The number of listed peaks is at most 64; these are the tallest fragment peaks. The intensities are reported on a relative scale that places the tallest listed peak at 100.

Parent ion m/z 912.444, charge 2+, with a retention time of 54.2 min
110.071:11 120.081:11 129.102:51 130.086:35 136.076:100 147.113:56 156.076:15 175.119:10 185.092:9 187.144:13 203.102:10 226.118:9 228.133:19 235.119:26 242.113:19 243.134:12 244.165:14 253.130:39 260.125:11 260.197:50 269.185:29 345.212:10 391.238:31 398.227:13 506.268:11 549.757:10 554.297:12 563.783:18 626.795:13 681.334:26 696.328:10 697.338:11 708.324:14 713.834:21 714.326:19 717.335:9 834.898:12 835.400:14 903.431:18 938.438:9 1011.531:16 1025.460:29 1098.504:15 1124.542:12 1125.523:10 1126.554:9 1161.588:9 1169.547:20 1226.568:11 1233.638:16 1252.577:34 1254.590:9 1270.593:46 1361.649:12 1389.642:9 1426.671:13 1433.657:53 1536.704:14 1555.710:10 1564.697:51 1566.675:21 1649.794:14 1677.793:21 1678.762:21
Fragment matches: y1+ +K at 147.113, y2+ +L at 260.197, y3+ +M at 391.238, y4+ +Y at 554.297, y8+ at 1011.531, y8++ at 506.268, y9+ +D at 1126.554, y9++ at 563.783, y12+ +NAD at 1426.671, y12++ at 713.834, y13+ +E at 1555.710, y14++ +L at 834.898, b2+ +(+42.01)-LL at 269.185, b3+ +E at 398.227, b9+ at 1098.504, b9++ at 549.757, b10+ +A at 1169.547, b11+ +T at 1270.593, b12+ +Y at 1433.657, b12++ at 717.335, b13+ +M at 1564.697, b14+ +L at 1677.793, y1-H2O+ at 129.102, y1-NH3+ at 130.086, b11-H2O+ at 1252.577, b11-H2O++ at 626.795, b12-H2O++ at 708.324, a13+ at 1536.704, a14+ at 1649.794, prec-H2O++ at 903.431, int LE at 243.134, immonium Y at 136.076, y14++ 13C at 835.400
Top candidate: (+42.01)-LLENADDREATYMLK
Conf.: confident
Formula: C78H126N20O28S
Monoisotopic mass: 1822.8771 Da
Matched intensity: 65%
Protein's organism: Homo sapiens
Neutral mass: 1822.873 Da

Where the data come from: Taxon: Homo sapiens. The digesting enzyme was trypsin. Fragmentation method: HCD.